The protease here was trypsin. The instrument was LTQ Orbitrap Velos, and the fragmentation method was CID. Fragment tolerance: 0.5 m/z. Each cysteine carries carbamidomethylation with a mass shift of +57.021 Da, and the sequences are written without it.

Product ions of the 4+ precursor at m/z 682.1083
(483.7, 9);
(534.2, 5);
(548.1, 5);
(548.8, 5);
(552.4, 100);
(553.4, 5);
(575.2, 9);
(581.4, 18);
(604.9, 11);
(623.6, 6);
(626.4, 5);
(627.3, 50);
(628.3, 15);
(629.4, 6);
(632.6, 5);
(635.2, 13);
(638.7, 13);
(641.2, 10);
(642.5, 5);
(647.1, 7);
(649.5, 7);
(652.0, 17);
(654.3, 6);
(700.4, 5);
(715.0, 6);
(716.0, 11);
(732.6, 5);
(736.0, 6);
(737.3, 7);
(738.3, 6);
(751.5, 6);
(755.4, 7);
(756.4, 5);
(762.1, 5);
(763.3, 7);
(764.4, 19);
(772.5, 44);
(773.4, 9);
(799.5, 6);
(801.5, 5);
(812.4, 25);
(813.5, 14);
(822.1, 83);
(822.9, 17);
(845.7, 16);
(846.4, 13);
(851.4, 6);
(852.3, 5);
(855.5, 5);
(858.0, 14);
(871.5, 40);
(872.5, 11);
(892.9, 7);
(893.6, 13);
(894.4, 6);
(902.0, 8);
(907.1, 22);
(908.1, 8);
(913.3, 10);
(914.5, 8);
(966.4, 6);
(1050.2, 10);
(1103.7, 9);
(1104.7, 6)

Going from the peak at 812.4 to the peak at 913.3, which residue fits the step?
Observed 100.9, residue mass 101.0, matched to threonine (T).

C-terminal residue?
Lysine, K.

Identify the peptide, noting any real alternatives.
TAHLDEEVNK[Label:13C(6)15N(2)]GDILVVATGQPEM[Oxidation]VK[Label:13C(6)15N(2)]
ID confidence: 99%

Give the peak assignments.
b16+++ 581.4
y5 627.3
y5 M+1 628.3
b13++ 716.0
y6-H2O 737.3
y6 755.4
b14++ 772.5
y7 812.4
y7 M+1 813.5
b15++ 822.1
b24+++ 858.0
b16++ 871.5
b17++ or y17-H2O++ 907.1
y8 913.3
y9-H2O 966.4
b20++ 1050.2

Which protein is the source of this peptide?
C-1-tetrahydrofolate synthase, cytoplasmic (MTHFD1, P11586), residues 199 to 223.

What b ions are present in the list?
b13, b14, b15, b16, b20 and b24.